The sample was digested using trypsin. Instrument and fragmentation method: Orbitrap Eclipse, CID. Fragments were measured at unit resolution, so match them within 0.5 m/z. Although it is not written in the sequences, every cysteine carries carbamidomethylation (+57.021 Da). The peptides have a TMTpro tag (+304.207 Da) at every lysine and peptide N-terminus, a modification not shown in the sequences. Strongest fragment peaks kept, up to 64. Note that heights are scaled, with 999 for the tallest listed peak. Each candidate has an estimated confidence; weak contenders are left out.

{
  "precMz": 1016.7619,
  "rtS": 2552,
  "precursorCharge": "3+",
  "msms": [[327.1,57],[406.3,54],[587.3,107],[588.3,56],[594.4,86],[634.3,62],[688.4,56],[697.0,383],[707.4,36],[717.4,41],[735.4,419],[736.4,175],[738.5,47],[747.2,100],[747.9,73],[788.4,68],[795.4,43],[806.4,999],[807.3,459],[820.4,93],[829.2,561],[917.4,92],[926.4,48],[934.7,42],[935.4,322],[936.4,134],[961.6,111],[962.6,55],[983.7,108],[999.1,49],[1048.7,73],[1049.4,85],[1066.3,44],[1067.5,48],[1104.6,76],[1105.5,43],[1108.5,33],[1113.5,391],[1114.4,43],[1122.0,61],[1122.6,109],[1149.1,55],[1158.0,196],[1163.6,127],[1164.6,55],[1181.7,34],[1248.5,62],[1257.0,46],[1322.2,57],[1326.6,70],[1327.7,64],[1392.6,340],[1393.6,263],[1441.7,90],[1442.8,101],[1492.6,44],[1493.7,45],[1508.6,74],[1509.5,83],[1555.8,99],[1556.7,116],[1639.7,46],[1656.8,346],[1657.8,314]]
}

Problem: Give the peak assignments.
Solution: y4 at 406.3; y6 at 594.4; y8 at 806.4; y9 at 935.4; y11 at 1181.7; y13 at 1392.6; y13 2+ at 697.0; y14 at 1493.7; y14 2+ at 747.2; b3 at 634.3; b4 at 735.4; b6 at 961.6; b8 at 1163.6; b9 at 1326.6; b10 at 1441.7; b11 at 1555.8; b12 at 1656.8; b12 2+ at 829.2; b17 2+ at 1122.0; b21 2+ at 1322.2; y8-H2O at 788.4; y9-H2O at 917.4; y10-NH3 at 1049.4; y14-H2O 2+ at 738.5; y15-H2O 2+ at 795.4; b4-H2O at 717.4; b12-NH3 at 1639.7; b4 iso1 at 736.4; y8 iso1 at 807.3; y9 iso1 at 936.4; b6 iso1 at 962.6; b8 iso1 at 1164.6; b9 iso1 at 1327.7; y13 iso1 at 1393.6; b10 iso1 at 1442.8; b11 iso1 at 1556.7; b12 iso1 at 1657.8

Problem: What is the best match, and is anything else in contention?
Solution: QNSTPESDYDNTPNDMEPDGMGSSR - 0.99